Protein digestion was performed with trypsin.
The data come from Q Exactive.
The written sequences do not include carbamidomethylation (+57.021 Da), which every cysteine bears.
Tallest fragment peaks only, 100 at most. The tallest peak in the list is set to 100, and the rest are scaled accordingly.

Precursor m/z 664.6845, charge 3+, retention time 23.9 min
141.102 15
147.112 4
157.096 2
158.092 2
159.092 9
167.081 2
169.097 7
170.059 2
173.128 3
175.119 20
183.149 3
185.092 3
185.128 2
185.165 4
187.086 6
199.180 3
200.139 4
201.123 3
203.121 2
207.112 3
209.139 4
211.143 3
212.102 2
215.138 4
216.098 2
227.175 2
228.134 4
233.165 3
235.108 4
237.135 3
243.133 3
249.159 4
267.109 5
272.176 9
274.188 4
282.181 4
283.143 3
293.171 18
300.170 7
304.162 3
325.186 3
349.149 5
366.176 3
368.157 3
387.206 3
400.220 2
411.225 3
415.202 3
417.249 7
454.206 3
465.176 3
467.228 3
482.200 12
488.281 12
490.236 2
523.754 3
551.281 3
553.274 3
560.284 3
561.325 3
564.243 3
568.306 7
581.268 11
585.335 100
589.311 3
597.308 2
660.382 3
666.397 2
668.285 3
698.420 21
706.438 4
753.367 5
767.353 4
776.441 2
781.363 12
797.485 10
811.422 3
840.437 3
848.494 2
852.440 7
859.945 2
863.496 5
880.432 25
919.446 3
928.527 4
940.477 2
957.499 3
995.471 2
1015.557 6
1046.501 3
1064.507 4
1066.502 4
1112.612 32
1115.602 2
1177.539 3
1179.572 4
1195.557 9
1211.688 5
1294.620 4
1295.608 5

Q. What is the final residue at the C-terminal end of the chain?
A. Arginine [R].

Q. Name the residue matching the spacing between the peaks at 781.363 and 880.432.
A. gap=99.069; residue=valine (V); residue mass=99.068

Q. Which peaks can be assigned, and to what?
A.
int. PA-CO 141.102
int. PS-CO 157.096
y1-NH3 158.092
imm W 159.092
int. PS-H2O 167.081
int. PA 169.097
y1 175.119
int. LP-CO 183.149
int. PS 185.092
int. AL 185.128
int. HV-CO 209.139
int. LP 211.143
int. LE-CO 215.138
int. NT 216.098
int. HV 237.135
int. LE 243.133
int. EH 267.109
a2 272.176
int. LPA 282.181
y5^2 293.171
b2 300.170
y2 304.162
int. EHV 366.176
int. TEH 368.157
y3-NH3 400.220
int. PALE 411.225
int. VPSM 415.202
y3 417.249
int. TEHV 467.228
int. NTEH 482.200
y4 488.281
b9-H2O^2 523.754
y5-NH3 568.306
y5 585.335
y6 698.420
a6 753.367
b6 781.363
y7 797.485
a7 852.440
b7 880.432
y8 928.527
y9 1015.557
b9-H2O 1046.501
b9 1064.507
y10 1112.612
b10-H2O 1177.539
b10 1195.557
y11 1211.688
b11 1294.620

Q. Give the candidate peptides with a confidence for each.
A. LWNTEHVPSMVLPALER (confidence 99%)

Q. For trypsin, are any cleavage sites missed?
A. Zero missed sites.

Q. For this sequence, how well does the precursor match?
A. The calculated value is m/z 664.6839, and the resulting error is +0.9 ppm.